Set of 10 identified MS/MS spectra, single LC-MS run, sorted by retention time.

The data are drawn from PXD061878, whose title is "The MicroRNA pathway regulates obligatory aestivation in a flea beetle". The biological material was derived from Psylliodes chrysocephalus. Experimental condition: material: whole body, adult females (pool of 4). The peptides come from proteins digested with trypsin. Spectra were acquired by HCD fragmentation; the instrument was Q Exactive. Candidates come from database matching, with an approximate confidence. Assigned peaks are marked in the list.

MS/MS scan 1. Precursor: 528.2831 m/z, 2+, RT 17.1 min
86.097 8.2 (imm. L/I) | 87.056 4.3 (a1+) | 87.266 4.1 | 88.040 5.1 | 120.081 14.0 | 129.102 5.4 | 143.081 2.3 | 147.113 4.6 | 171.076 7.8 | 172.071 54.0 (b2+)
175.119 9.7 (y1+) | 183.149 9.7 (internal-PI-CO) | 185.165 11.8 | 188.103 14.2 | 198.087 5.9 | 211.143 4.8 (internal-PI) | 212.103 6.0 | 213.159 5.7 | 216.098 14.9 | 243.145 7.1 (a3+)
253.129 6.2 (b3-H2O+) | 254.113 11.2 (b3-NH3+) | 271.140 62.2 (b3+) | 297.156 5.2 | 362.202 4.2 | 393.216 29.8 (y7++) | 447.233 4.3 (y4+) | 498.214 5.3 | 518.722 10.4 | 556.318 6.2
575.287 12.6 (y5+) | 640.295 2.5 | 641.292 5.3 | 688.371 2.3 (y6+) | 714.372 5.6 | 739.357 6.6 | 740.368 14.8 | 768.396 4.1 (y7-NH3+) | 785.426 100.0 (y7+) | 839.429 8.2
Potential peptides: {"NGVPIQASNR": "high, 99%"}
Modifications: none
Molecular formula: C43H74N16O15
Neutral mass: 1054.552 Da

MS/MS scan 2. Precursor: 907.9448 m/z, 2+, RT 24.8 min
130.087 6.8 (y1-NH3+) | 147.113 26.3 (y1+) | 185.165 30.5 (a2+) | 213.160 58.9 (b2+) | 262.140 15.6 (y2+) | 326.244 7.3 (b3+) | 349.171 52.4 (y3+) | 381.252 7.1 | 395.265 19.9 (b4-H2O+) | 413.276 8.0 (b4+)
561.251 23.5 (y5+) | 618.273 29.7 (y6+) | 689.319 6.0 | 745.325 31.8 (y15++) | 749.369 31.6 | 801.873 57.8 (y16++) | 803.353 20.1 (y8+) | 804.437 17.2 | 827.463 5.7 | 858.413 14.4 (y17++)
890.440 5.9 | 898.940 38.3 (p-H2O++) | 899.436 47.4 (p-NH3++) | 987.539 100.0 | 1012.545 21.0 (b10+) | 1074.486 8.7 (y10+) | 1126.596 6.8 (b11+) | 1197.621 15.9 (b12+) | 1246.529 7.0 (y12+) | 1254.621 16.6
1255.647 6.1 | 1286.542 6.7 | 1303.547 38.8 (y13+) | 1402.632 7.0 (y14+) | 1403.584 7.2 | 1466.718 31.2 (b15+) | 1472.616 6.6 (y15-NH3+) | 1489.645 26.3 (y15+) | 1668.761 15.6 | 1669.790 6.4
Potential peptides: {"VLLSVGGDRDNAGPDSDK": "high, 99%"}
Modifications: none
Molecular formula: C74H123N23O30
Neutral mass: 1813.875 Da

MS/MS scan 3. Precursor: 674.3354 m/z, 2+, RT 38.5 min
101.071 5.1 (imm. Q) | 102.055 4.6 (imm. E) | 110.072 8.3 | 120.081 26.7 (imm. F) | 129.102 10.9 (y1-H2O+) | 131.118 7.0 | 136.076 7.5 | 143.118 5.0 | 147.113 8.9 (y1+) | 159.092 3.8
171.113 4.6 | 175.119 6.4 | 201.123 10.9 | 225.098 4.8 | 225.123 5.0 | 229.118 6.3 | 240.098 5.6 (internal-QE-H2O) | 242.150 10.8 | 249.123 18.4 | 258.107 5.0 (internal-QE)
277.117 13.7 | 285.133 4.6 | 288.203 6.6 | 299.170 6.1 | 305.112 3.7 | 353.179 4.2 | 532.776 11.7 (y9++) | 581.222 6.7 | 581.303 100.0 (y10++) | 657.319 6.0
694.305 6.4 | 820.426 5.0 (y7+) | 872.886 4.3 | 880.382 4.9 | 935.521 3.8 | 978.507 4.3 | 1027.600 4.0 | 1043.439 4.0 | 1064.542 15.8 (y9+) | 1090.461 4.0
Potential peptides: {"GEPPFMAQETLK": "fairly high, 90%"}
Modifications: none
Molecular formula: C60H94N14O19S
Neutral mass: 1346.656 Da

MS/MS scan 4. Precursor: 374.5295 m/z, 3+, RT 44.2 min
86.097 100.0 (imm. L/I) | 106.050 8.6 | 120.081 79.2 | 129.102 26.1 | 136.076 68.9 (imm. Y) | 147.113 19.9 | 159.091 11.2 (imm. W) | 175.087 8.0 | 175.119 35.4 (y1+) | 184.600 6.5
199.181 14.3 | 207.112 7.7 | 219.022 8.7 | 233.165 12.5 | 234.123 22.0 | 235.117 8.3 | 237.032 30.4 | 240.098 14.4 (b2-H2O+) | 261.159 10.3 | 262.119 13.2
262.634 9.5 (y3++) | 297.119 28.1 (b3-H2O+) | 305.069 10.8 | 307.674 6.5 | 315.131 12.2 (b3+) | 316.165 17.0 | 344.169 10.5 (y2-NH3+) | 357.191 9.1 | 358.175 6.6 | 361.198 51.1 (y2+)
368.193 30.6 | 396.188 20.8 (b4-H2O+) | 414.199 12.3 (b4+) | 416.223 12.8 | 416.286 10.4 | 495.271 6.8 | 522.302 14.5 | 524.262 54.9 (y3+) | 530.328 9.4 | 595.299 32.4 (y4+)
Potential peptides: {"EQGVLAYWR": "high, 99%"}
Modifications: none
Molecular formula: C52H76N14O14
Neutral mass: 1120.567 Da

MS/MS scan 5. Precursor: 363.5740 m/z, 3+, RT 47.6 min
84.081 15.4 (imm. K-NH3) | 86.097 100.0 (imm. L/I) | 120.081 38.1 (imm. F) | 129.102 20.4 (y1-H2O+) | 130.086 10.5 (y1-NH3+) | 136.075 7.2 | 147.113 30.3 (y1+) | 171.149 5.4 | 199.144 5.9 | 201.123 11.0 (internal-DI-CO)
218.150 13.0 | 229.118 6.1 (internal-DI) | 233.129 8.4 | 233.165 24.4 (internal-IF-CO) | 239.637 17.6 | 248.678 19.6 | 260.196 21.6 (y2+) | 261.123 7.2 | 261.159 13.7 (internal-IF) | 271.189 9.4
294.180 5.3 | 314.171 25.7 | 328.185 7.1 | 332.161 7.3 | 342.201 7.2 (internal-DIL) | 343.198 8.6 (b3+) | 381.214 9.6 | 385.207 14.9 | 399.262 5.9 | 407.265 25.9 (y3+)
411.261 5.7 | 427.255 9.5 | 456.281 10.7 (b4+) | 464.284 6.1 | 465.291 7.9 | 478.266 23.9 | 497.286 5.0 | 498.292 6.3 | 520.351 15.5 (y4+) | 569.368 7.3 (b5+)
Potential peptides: {"VKDILIFLK": "high, 99%"}
Modifications: none
Molecular formula: C54H93N11O12
Neutral mass: 1087.700 Da
Likely interfering peptide: VVDLLAPYAK/3 at m/z 363.55, with b2+ 199.144, y2+ 218.150, b3+ 314.171, y3+ 381.214, b4+ 427.255, y4+ 478.266

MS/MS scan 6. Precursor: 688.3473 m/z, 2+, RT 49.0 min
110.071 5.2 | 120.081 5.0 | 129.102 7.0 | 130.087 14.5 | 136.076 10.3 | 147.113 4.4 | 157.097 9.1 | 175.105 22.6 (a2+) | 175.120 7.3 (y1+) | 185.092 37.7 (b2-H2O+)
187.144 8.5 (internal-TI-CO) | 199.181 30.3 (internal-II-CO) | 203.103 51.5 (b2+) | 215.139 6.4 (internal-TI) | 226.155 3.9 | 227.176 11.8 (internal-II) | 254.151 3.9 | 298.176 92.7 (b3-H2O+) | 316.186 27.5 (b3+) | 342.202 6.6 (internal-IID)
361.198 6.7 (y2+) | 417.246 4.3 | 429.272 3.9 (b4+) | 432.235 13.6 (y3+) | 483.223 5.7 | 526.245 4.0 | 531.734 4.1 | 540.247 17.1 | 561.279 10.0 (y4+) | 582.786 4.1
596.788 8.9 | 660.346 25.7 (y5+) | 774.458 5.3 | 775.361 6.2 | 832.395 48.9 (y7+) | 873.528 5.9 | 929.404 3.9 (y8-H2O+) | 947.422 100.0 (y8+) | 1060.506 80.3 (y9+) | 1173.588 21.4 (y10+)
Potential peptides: {"TTIIDGDVEAWR": "high, 99%"}
Modifications: none
Molecular formula: C60H94N16O21
Neutral mass: 1374.680 Da

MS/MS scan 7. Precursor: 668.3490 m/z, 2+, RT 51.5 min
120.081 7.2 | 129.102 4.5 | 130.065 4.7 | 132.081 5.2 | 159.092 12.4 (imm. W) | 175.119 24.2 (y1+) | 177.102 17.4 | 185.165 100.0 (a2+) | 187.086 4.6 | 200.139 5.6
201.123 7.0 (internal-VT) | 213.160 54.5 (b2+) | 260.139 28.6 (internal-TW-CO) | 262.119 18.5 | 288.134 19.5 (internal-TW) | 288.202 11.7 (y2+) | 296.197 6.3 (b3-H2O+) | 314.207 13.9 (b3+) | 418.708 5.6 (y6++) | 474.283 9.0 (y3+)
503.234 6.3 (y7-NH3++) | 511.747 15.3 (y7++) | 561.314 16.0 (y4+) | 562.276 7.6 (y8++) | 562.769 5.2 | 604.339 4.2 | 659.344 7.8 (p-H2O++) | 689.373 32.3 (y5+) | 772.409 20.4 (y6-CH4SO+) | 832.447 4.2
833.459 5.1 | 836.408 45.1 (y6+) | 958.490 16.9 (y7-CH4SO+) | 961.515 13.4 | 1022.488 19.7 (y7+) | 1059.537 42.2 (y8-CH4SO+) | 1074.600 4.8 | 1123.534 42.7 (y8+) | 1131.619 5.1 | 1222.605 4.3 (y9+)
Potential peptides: {"IVTWM(ox)QSWIR": "high, 99%"}
Modifications: oxidation on M5
Molecular formula: C62H94N16O15S
Neutral mass: 1334.683 Da

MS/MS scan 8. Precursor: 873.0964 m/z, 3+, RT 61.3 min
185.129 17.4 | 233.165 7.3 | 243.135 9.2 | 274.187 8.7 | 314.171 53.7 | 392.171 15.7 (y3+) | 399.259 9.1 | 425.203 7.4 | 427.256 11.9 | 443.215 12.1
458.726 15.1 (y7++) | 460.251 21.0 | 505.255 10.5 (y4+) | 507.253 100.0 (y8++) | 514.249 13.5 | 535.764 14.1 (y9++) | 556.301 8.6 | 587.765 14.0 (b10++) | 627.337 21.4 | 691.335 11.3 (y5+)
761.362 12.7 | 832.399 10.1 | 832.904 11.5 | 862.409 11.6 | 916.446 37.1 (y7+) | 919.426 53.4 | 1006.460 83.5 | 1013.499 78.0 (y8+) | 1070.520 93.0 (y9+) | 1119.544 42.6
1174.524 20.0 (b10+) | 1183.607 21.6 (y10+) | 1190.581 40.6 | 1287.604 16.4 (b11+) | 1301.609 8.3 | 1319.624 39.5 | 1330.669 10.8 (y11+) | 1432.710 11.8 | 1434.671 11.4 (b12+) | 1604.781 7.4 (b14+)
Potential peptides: {"VKETEEQNTDIFLGPPQWLGC(cam)R": "fairly high, 90%"}
Modifications: carbamidomethylation on C21
Molecular formula: C115H177N31O37S
Neutral mass: 2616.267 Da
Likely interfering peptide: LAEIEALSGTWDGEVR/2 at m/z 873.44, with b2+ 185.129, y2+ 274.187, b3+ 314.171, b4+ 427.256, y4+ 460.251, b5+ 556.301, b6+ 627.337, y6+ 761.362, y7+ 862.409, y8+ 919.426, y9+ 1006.460, y10+ 1119.544, y11+ 1190.581, y12+ 1319.624, y13+ 1432.710

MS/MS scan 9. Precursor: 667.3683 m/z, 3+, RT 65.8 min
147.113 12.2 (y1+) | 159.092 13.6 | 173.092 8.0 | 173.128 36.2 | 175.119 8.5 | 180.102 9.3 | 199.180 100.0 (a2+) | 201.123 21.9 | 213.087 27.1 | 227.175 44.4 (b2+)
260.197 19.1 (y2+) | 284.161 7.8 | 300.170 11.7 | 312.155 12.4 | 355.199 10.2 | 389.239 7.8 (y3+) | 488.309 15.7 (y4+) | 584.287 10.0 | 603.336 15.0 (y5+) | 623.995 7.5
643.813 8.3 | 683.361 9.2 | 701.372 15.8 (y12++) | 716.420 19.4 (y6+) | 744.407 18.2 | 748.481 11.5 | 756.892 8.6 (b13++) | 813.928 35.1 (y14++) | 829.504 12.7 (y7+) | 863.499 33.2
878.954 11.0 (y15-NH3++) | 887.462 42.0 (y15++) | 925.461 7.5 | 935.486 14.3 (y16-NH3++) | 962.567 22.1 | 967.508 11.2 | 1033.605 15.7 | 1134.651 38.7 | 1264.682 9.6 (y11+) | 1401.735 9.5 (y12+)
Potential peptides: {"LIFPQHSNSFLLDVELK": "high, 99%"}
Modifications: none
Molecular formula: C94H146N22O26
Neutral mass: 1999.083 Da
Likely interfering peptide: TVTAVDYLAIIR/2 at m/z 667.89, with y1+ 175.119, b2+ 201.123, y7+ 863.499, y8+ 962.567, y9+ 1033.605, y10+ 1134.651

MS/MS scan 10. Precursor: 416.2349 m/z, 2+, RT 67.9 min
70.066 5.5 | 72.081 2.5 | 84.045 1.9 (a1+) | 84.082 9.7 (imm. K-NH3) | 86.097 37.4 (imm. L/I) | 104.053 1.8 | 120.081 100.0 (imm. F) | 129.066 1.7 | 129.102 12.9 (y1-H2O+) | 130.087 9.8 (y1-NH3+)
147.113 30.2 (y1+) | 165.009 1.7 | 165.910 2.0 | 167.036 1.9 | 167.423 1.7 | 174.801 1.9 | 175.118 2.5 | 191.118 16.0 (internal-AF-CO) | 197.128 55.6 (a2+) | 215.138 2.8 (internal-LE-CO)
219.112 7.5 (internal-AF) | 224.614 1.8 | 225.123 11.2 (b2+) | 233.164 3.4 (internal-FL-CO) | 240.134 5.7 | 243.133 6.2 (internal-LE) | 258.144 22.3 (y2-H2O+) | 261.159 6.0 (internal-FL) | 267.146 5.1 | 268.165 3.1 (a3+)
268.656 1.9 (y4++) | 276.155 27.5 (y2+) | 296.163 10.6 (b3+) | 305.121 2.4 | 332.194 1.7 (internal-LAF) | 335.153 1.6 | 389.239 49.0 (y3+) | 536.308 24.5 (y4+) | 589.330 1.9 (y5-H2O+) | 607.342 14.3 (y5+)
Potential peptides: {"(pyro)-QLAFLEK": "high, 99%"}
Modifications: cyclisation to pyroglutamate on the N-terminus
Molecular formula: C40H62N8O11
Neutral mass: 830.455 Da